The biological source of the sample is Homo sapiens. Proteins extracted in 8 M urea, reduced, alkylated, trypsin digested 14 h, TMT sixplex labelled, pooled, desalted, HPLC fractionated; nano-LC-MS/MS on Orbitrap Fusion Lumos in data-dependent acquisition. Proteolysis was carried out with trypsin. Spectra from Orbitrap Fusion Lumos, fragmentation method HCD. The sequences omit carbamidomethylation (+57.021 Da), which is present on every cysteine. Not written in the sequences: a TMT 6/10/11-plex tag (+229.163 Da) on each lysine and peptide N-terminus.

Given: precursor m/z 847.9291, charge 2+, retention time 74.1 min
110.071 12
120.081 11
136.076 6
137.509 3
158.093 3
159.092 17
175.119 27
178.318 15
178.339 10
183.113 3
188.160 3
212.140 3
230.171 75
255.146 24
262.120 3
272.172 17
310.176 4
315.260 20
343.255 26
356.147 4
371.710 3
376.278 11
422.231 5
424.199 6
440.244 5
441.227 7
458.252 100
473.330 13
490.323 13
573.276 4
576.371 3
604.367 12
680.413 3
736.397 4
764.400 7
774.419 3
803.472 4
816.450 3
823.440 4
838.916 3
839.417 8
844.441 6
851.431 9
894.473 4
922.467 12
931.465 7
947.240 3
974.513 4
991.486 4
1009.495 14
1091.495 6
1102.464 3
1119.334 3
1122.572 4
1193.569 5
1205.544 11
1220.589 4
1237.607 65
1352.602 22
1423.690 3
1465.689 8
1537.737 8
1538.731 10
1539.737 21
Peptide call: LFNCSASLDWPR (99%)
Mods: only the fixed ones | Formula: C73[13C]4H116N19[15N]O21S | Theoretical neutral mass: 1693.8449 Da | Error: -0.7 ppm | Intensity explained: 76% | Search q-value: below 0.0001 | From protein: Ribosomal biogenesis protein LAS1L (LAS1L, Q9Y4W2) | Organism: Homo sapiens | Residues the ladder does not order: none
Assignments: 120.08 -> F immonium | 158.09 -> y1-17 | 159.09 -> W immonium | 175.12 -> y1 | 230.17 -> intact tag | 255.15 -> y2-17 | 262.12 -> internal FN | 272.17 -> y2 | 315.26 -> a1 | 343.26 -> b1 | 440.24 -> y3-18 | 441.23 -> y3-17 | 458.25 -> y3 | 490.32 -> b2 | 573.28 -> y4 | 576.37 -> a3 | 604.37 -> b3 | 764.40 -> b4 | 823.44 -> a5 | 838.92 -> precursor-18^2 | 839.42 -> precursor-17^2 | 844.44 -> y7 | 851.43 -> b5 | 894.47 -> a6 | 922.47 -> b6 | 931.47 -> y8 | 991.49 -> b7-18 | 1009.50 -> b7 | 1091.50 -> y9 | 1122.57 -> b8 | 1205.54 -> y10 | 1220.59 -> b9-17 | 1237.61 -> b9 | 1352.60 -> y11 | 1423.69 -> b10